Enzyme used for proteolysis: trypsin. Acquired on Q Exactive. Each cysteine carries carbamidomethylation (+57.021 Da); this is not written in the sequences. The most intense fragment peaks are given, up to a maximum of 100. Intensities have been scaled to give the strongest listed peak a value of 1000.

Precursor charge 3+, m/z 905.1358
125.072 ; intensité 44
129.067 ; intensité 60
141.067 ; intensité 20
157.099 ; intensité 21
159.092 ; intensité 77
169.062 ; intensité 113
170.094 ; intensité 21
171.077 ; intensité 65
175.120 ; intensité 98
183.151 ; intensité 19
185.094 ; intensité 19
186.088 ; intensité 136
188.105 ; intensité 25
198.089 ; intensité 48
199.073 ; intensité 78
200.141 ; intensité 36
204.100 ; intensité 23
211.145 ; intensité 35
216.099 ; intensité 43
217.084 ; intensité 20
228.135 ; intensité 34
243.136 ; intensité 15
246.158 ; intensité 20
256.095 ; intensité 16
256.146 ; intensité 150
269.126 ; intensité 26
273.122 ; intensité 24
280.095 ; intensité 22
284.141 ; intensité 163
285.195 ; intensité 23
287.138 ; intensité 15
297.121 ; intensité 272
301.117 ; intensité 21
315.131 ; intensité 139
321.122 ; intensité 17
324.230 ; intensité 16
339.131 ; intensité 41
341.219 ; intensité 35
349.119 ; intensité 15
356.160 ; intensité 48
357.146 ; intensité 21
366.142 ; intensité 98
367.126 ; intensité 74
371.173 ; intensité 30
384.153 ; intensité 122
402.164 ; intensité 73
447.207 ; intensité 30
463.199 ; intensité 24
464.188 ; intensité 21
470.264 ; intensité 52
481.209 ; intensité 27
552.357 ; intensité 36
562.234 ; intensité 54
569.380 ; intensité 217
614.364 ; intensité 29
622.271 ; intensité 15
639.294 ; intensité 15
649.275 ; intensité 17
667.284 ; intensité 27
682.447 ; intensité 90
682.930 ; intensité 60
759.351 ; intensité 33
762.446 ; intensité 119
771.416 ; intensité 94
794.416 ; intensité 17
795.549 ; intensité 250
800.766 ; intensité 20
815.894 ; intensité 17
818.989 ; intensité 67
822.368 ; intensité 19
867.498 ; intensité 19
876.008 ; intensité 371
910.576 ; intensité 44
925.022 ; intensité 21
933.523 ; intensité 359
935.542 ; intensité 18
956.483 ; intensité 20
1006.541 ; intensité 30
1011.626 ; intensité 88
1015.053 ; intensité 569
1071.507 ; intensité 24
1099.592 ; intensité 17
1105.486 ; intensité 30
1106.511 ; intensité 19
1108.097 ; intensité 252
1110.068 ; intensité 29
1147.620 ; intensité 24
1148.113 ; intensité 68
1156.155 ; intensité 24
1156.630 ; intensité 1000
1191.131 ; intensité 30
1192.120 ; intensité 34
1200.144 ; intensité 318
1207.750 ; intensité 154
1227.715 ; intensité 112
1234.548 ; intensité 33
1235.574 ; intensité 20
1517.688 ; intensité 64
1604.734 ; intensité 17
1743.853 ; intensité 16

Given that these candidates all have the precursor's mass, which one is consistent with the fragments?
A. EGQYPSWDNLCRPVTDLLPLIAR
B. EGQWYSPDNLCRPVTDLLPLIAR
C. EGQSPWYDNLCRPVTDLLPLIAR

Final answer: C, EGQSPWYDNLCRPVTDLLPLIAR.

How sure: 0.99
Assigned peaks:
ion	m/z
SP-CO internal	157.099
immonium W	159.092
b(2)-H2O	169.062
y(1)	175.120
LP-CO internal	183.151
SP internal	185.094
GQ internal	186.088
QS-CO internal	188.105
QS-H2O internal	198.089
TD-H2O internal	199.073
NL-CO internal	200.141
LP internal	211.145
QS internal	216.099
TD internal	217.084
NL internal	228.135
y(2)	246.158
PW-CO internal	256.146
GQS internal	273.122
PW internal	284.141
y(5)++	285.195
a(3)	287.138
b(3)-H2O	297.121
b(3)	315.131
LLP internal	324.230
SPW internal	371.173
b(4)-H2O	384.153
b(4)	402.164
PWY internal	447.207
b(5)-H2O	481.209
y(5)-NH3	552.357
PWYD internal	562.234
y(5)	569.380
b(6)-H2O	667.284
y(13)++	762.446
y(7)	795.549
y(14)++	818.989
y(15)-NH3++	867.498
y(15)++	876.008
y(8)	910.576
y(16)++	933.523
y(17)-NH3++	1006.541
y(9)	1011.626
y(17)++	1015.053
y(18)-NH3++	1099.592
y(18)++	1108.097
y(19)-H2O++	1147.620
y(19)-NH3++	1148.113
y(19)++	1156.630
y(20)-H2O++	1191.131
y(20)++	1200.144
y(11)	1207.750